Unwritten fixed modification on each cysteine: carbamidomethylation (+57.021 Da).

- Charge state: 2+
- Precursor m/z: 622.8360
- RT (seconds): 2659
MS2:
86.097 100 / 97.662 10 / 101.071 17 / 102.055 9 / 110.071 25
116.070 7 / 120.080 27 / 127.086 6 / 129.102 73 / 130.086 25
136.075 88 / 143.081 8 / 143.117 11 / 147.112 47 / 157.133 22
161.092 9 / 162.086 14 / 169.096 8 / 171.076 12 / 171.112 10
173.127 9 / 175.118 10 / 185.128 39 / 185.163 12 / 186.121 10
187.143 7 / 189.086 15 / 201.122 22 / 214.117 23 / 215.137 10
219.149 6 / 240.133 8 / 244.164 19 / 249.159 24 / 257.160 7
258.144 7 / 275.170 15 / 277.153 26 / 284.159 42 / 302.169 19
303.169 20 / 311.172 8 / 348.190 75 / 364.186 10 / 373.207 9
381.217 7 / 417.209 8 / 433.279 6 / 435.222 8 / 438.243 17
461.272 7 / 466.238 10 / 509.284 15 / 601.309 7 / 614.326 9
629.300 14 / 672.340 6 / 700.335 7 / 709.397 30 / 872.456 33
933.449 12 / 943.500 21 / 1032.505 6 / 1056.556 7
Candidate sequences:
#1 STLAYSIAGHPK | 99%
Modifications: none | Molecular formula: C56H89N15O17 | Calculated monoisotopic mass: 1243.6561 Da | Error: +1.1 ppm | Share of listed intensity explained: 69% | Backbone bonds with an ion: 8 of 11 | Neutral mass: 1243.657 Da | Order not shown by the fragments: S1-T2, S6-I7, G9-H10
Identified fragments:
147.112 → y1
244.164 → y2
438.243 → y4
509.284 → y5
709.397 → y7
872.456 → y8
943.500 → y9
189.086 → b2
302.169 → b3
373.207 → b4
129.102 → y1-18
130.086 → y1-17
303.169 → y6-17^2
171.076 → b2-18
284.159 → b3-18
161.092 → a2
614.326 → prec-17^2
157.133 → int(LA-28)
173.127 → int(SI-28)
185.128 → int(LA)
187.143 → int(TL-28)
201.122 → int(SI)
215.137 → int(TL)
348.190 → int(LAY)
364.186 → int(YSI)
435.222 → int(LAYS)
86.097 → imm L/I
110.071 → imm H
136.075 → imm Y

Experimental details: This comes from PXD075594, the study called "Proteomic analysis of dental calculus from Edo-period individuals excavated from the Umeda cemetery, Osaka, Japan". Sample conditions: organism: Homo sapiens; material: dental calculus (archaeological). The peptides come from proteins digested with trypsin. Fragment spectra were generated by HCD and measured on Q Exactive Plus.